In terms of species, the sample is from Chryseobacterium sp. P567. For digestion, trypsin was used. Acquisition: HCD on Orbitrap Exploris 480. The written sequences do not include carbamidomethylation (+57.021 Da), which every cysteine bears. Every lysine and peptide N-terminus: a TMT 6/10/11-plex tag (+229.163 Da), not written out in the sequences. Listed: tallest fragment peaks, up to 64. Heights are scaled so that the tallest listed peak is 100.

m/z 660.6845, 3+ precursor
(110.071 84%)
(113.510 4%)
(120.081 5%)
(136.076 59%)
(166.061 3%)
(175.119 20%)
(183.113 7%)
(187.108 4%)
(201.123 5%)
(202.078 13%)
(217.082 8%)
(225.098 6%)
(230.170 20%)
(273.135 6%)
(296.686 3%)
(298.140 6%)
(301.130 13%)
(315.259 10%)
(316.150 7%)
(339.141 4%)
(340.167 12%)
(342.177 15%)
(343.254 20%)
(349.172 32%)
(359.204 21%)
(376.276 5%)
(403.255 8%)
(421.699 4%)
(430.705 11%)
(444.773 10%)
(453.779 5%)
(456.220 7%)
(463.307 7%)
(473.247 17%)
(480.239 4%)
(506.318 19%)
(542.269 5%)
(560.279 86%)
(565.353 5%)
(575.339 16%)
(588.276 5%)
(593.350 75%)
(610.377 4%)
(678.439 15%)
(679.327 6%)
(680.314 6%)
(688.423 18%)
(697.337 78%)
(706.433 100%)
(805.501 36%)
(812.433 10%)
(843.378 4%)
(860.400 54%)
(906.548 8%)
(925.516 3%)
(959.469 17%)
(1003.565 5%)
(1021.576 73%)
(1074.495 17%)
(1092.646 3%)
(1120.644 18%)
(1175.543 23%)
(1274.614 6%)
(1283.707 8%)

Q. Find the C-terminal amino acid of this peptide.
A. Arginine (R).

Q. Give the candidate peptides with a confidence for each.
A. IYSIVTDVYHSNPSR (very strong, 99%)

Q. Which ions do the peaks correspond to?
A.
mz,ion
175.12,y1
359.20,y3
473.25,y4
560.28,y5
697.34,y6
349.17,y6++
860.40,y7
430.71,y7++
959.47,y8
480.24,y8++
1074.50,y9
1175.54,y10
588.28,y10++
1274.61,y11
343.25,b1
506.32,b2
593.35,b3
706.43,b4
805.50,b5
906.55,b6
1021.58,b7
1120.64,b8
1283.71,b9
342.18,y3-NH3
456.22,y4-NH3
542.27,y5-H2O
679.33,y6-H2O
680.31,y6-NH3
340.17,y6-H2O++
843.38,y7-NH3
421.70,y7-H2O++
575.34,b3-H2O
688.42,b4-H2O
1003.57,b7-H2O
315.26,a1
565.35,a3
678.44,a4
1092.65,a8
183.11,int SI-H2O
201.12,int SI
217.08,int TD
225.10,int HS
273.14,int YH-CO
298.14,int VTD-H2O
301.13,int YH
316.15,int VTD
339.14,int HSN
110.07,Imm-H
136.08,Imm-Y
230.17,intact tag

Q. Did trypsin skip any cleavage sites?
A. No site was missed.